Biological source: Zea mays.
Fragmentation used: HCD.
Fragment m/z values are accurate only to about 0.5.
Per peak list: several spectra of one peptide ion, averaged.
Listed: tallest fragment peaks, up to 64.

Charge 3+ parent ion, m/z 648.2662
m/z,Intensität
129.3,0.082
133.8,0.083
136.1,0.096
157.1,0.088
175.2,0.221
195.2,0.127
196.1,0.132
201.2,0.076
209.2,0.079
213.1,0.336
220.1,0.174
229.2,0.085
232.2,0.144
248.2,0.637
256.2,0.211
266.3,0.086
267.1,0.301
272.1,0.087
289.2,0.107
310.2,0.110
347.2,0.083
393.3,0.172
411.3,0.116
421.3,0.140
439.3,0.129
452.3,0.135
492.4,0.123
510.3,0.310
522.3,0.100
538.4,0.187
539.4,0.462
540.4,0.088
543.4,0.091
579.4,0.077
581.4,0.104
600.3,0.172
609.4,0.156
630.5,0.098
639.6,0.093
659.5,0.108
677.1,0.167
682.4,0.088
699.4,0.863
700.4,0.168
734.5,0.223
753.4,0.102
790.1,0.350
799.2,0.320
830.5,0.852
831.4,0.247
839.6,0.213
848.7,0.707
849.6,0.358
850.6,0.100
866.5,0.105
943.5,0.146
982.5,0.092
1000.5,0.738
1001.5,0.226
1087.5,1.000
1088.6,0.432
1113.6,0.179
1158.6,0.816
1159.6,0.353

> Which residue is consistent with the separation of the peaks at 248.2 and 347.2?
The step is 99.0; valine (V) has residue mass 99.1 and matches it.

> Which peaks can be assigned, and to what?
- y1 +R, 175.2
- y2 +N, 289.2
- y3 +Y, 452.3
- y4 +S, 539.4
- y5 +C[Carbamidomethyl], 699.4
- y6 +M, 830.5
- y7 +I, 943.5
- y9 +SG, 1087.5
- y10 +A, 1158.6
- y10^2+, 579.4
- y12^2+ +GH, 677.1
- y13^2+ +D, 734.5
- y14^2+ +E, 799.2
- y15^2+ +V, 848.7
- b2 +SC[Carbamidomethyl], 248.2
- b3 +V, 347.2
- b7^2+, 393.3
- b11, 1113.6
- y4-NH3, 522.3
- y5-NH3, 682.4
- y11-H2O^2+, 639.6
- y15-H2O^2+, 839.6
- a2, 220.1
- y8-H2O or b10-H2O, 982.5
- y8 or b10, 1000.5
- Imm-Y, 136.1
- y4 13C, 540.4
- y5 13C, 700.4
- y6 13C, 831.4
- y9 13C, 1088.6
- y10 13C, 1159.6

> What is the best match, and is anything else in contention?
SC[Carbamidomethyl]VEDGHASGIMC[Carbamidomethyl]SYNR
Confidence in the match: 99%